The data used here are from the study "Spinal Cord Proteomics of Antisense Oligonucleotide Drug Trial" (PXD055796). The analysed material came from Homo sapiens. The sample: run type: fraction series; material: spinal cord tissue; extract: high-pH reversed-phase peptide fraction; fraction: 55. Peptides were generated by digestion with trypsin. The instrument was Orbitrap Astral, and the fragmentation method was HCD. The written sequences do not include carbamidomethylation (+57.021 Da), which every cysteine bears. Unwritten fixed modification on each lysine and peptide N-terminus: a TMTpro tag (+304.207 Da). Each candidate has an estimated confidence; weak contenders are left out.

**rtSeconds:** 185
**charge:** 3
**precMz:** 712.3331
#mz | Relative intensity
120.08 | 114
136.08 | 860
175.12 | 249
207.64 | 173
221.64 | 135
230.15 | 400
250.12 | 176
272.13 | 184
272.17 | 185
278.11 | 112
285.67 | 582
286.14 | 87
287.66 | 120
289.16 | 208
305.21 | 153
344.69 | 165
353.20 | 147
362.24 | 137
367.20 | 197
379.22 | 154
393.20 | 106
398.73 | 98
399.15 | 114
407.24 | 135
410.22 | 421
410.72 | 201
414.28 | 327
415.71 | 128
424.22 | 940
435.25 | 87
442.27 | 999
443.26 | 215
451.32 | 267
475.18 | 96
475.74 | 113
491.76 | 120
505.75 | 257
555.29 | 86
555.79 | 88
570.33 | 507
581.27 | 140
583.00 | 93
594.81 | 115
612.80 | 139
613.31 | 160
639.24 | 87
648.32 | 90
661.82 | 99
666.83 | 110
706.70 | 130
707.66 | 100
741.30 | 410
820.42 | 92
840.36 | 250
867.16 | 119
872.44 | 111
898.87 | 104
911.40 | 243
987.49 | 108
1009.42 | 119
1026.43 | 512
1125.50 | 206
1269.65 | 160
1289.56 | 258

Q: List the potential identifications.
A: HQYNYVDAVCYENR - high, 99%

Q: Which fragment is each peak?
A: 136.08: Y immonium; 175.12: y1; 221.64: b1^2; 250.12: int YN-28; 272.13: y2-17; 278.11: int YN; 285.67: b2^2; 286.14: int VDA; 289.16: y2; 305.21: whole tag; 367.20: b3^2; 414.28: a1; 415.71: b4-17^2; 424.22: b4^2; 442.27: b1; 505.75: b5^2; 555.29: b6^2; 555.79: b6^2+i; 570.33: b2; 581.27: y4; 612.80: b7^2; 648.32: b8^2; 741.30: y5; 840.36: y6; 911.40: y7; 1026.43: y8; 1125.50: y9

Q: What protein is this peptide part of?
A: Volume-regulated anion channel subunit LRRC8A (LRRC8A, Q8IWT6), residues 104 to 117.

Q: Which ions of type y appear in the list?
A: y1, y2, y4, y5, y6, y7, y8 and y9.

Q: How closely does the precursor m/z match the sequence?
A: Error in ppm: -4.1 (calculated m/z 712.3360).

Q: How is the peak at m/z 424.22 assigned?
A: m/z 424.22: b4^2, the first 4 residues (HQYN), charge 2+.